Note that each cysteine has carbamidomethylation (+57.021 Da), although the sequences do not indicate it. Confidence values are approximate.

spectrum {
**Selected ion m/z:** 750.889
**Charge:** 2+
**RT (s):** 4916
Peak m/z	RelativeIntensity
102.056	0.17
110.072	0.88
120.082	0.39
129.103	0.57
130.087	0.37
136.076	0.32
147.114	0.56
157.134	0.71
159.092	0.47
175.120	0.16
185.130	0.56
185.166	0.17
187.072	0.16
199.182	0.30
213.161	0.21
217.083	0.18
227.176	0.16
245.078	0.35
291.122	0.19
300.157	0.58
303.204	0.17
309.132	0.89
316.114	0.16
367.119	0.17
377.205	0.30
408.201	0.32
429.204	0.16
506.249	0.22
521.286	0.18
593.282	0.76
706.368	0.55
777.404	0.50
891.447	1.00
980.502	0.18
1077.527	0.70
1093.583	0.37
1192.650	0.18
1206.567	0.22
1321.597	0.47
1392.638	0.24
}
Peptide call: NGHVLVEEFDTLK
Certainty: 0.90
Modifications: none
Theoretical neutral mass: 1499.7620 Da
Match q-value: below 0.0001
Species: Candida albicans
Stretches of unproven order: N1-H3, V6-L12
Peak annotations:
y1	147.114
y8	980.502
y9	1093.583
y10	1192.650
b3	309.132
b4	408.201
b5	521.286
y1-H2O	129.103
y1-NH3	130.087
b3-H2O	291.122
Imm-E	102.056
Imm-H	110.072
Imm-F	120.082

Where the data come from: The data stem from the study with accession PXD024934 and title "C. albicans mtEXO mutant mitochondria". The origin of the sample is Candida albicans. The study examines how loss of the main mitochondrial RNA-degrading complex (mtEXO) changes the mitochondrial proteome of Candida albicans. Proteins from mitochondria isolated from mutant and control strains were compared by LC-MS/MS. The sample: material: isolated mitochondria; extract: FASP trypsin digest. The peptides come from proteins digested with trypsin. Instrument: LTQ Orbitrap Elite; fragmentation: HCD.